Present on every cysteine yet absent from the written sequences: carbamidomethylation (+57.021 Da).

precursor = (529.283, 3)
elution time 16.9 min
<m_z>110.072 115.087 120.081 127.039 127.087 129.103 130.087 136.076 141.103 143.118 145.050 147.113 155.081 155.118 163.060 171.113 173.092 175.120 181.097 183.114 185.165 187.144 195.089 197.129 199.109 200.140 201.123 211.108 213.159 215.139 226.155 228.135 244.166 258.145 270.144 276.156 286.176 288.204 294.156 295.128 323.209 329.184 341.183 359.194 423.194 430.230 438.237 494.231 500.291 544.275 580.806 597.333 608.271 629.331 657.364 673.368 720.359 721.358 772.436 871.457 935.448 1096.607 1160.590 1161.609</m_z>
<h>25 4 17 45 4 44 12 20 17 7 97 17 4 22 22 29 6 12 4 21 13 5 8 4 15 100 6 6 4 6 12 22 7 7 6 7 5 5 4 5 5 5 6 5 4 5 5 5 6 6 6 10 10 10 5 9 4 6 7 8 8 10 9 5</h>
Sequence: NITPPKDVLNAM(ox)EK
Confidence in the match: firm
Molecular formula: C68H116N18O23S | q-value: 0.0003 | Measured neutral mass: 1584.827 Da
Identified fragments:
y1-H2O 129.103
y1-NH3 130.087
y1 147.113
a2 200.140
b2-NH3 211.108
b2 228.135
y2-H2O 258.145
y2 276.156
int. PPK 323.209
b3 329.184
int. PKD 341.183
y3-CH4SO 359.194
y3 423.194
y4-CH4SO 430.230
int. PPKD 438.237
y4 494.231
y5-CH4SO 544.275
y10++ 580.806
y11-CH4SO++ 597.333
y5 608.271
y11++ 629.331
b13++ 720.359
y6 721.358
y8-CH4SO 871.457
y8 935.448
y10-CH4SO 1096.607
y10 1160.590

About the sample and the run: The sample originates from Nitrospira moscoviensis. Soluble proteins: bead/sonication lysis, TCA precipitation, urea, DTT/IAM, trypsin, high pH RP fractionation (8 fractions). Membranes: French press, ultracentrifugation, DDM solubilisation, LysC/trypsin/chymotrypsin digests, Oasis HLB. Nano-LC DDA on Q Exactive Plus, duplicate injections. Sample details: strain: M-1; genome: NZ_CP011801.1; material: cells; medium: NOB mineral salts medium with nitrite; setting: membrane bioreactor, steady state; extract: membrane protein fraction (DDM solubilised). Digest: trypsin.